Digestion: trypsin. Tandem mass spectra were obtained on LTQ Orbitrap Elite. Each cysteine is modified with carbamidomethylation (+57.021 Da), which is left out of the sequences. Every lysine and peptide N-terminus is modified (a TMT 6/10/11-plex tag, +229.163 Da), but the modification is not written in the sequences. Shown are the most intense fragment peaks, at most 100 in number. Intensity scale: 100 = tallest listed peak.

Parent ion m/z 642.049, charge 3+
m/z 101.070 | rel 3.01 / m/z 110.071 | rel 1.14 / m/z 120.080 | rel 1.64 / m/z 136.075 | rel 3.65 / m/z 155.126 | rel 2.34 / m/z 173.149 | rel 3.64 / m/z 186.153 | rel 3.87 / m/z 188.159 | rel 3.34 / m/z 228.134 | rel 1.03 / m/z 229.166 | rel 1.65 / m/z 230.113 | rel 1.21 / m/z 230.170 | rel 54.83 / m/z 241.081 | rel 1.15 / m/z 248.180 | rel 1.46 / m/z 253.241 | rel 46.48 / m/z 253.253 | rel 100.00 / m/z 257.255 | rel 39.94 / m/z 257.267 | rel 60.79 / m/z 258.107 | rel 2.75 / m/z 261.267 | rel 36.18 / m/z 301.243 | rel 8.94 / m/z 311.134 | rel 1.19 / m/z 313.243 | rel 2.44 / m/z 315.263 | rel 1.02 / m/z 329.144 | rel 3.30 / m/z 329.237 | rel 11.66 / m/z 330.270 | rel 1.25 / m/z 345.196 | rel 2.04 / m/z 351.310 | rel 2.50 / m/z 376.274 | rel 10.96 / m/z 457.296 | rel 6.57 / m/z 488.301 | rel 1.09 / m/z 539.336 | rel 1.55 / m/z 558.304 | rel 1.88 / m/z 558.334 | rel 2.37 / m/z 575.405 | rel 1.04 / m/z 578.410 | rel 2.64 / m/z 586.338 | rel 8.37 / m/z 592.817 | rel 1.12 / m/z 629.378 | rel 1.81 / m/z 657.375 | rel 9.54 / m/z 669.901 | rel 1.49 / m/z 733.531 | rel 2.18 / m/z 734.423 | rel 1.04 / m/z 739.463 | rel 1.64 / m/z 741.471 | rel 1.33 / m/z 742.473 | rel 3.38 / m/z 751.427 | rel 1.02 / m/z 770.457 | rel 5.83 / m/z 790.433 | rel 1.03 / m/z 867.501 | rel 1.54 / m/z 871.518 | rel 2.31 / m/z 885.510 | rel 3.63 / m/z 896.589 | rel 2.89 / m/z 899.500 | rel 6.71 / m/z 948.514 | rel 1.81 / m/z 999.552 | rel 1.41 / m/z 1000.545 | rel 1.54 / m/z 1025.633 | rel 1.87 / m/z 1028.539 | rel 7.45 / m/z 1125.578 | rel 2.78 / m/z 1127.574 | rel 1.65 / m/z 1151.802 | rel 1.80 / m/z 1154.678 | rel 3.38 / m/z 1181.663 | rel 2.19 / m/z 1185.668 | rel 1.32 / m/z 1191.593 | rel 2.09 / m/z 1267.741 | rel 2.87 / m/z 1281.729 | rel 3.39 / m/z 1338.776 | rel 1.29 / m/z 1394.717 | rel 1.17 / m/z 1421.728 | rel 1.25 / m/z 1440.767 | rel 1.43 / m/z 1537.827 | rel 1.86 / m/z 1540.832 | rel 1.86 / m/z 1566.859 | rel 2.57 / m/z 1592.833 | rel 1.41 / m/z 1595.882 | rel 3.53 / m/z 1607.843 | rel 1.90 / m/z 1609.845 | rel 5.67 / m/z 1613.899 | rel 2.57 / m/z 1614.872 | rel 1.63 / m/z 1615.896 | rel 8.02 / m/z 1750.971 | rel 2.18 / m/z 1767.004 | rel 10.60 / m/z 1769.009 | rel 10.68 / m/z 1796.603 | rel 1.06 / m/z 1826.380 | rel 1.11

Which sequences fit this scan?
VQEALEEYKK
Estimated probability: 99%
Alternatives: none close

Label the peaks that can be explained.
ion	m/z
y1	376.274
y2	733.531
y3	896.589
y4	1025.633
y5	1154.678
y7(2+)	669.901
y8(2+)	734.423
y9	1595.882
b1	329.237
b2	457.296
b3	586.338
b4	657.375
b5	770.457
b6	899.500
b7	1028.539
b8	1191.593
a1	301.243
a4	629.378
a7	1000.545
imm Q	101.070
imm Y	136.075
intact tag	230.170

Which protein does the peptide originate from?
Myosin heavy chain (MGAL_10B062845, A0A8B6EPW8), residues 911 to 920.

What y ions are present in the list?
y1, y2, y3, y4, y5, y7, y8 and y9.

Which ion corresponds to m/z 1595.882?
Peak m/z 1595.882 -> y9: the last 9 residues (QEALEEYKK), charge 1+.